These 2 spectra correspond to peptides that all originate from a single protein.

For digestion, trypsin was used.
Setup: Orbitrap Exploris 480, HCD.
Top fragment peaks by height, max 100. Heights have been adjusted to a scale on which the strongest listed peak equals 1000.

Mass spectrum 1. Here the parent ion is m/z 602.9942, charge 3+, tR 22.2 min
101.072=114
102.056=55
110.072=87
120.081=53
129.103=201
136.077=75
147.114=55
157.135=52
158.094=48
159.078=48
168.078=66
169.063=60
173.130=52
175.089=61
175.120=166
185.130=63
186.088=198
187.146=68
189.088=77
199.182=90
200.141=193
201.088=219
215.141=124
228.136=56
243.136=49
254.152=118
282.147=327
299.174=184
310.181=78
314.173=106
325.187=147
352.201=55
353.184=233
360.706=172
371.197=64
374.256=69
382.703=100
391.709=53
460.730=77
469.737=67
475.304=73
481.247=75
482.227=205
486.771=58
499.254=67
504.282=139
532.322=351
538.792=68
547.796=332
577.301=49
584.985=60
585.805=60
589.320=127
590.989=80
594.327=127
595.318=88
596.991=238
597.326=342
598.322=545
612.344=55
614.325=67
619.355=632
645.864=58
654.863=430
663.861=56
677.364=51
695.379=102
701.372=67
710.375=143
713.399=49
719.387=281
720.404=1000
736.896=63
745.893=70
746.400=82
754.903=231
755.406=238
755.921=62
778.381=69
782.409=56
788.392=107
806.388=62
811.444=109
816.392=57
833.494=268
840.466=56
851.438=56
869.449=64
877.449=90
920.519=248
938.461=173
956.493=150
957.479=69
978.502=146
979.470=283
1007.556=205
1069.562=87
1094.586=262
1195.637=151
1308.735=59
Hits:
1. QGLAELTSSSLTSGTAKR: 99%
Annotated peaks:
* 101.072 = a1
* 102.056 = Imm-E
* 157.135 = internal LA-CO
* 158.094 = a2
* 159.078 = internal GT
* 168.078 = b2-H2O
* 169.063 = b2-NH3
* 175.120 = y1
* 185.130 = internal LA
* 186.088 = b2
* 187.146 = internal LT-CO
* 189.088 = internal TS
* 200.141 = internal AK
* 201.088 = internal AE
* 215.141 = internal LT
* 243.136 = internal EL
* 282.147 = b3-NH3
* 299.174 = b3
* 310.181 = y6 2+
* 314.173 = internal LAE
* 352.201 = b4-H2O
* 353.184 = b4-NH3
* 360.706 = y7 2+
* 371.197 = internal GLAE
* 374.256 = y3
* 475.304 = y4
* 481.247 = b5-H2O
* 482.227 = b5-NH3
* 499.254 = b5
* 504.282 = y10 2+
* 532.322 = y5
* 538.792 = y11-H2O 2+
* 547.796 = y11 2+
* 589.320 = y12-H2O 2+
* 594.327 = b6-H2O
* 595.318 = b6-NH3
* 596.991 = prec-H2O 3+
* 597.326 = prec-NH3 3+
* 598.322 = y12 2+
* 612.344 = b6
* 619.355 = y6
* 645.864 = y13-H2O 2+
* 654.863 = y13 2+
* 695.379 = b7-H2O
* 710.375 = y14-H2O 2+
* 719.387 = y14 2+
* 720.404 = y7
* 745.893 = y15-H2O 2+
* 746.400 = y15-NH3 2+
* 754.903 = y15 2+
* 755.406 = y15 2+ iso1
* 782.409 = b8-H2O
* 811.444 = y16 2+
* 833.494 = y8
* 869.449 = b9-H2O
* 920.519 = y9
* 1007.556 = y10
* 1069.562 = b11-H2O
* 1094.586 = y11
* 1195.637 = y12
* 1308.735 = y13

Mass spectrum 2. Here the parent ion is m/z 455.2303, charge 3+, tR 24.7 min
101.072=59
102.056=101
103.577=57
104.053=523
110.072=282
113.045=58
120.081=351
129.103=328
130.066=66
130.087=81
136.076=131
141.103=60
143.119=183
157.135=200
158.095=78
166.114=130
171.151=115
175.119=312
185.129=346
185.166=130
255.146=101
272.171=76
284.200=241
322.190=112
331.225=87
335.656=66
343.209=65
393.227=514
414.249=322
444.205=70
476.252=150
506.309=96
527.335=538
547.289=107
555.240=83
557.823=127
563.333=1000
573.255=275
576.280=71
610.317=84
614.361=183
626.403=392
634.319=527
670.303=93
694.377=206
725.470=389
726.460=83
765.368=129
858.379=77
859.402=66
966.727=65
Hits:
1. AKEDEPMGLAFR: 99%
Annotated peaks:
* 102.056 = Imm-E
* 104.053 = Imm-M
* 120.081 = Imm-F
* 158.095 = y1-NH3
* 175.119 = y1
* 322.190 = y2
* 335.656 = b6 2+
* 393.227 = y3
* 444.205 = b4
* 506.309 = y4
* 555.240 = b5-H2O
* 563.333 = y5
* 573.255 = b5
* 670.303 = b6
* 694.377 = y6
* 858.379 = b8

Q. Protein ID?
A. Peptidase M16 (C3Y92_12385, A0A4P6HLB9, Solidesulfovibrio carbinolicus).

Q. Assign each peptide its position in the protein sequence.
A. QGLAELTSSSLTSGTAKR (512-529), AKEDEPMGLAFR (599-610).

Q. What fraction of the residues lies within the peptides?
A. The peptides cover 30 of the 874 residues, i.e. 3%.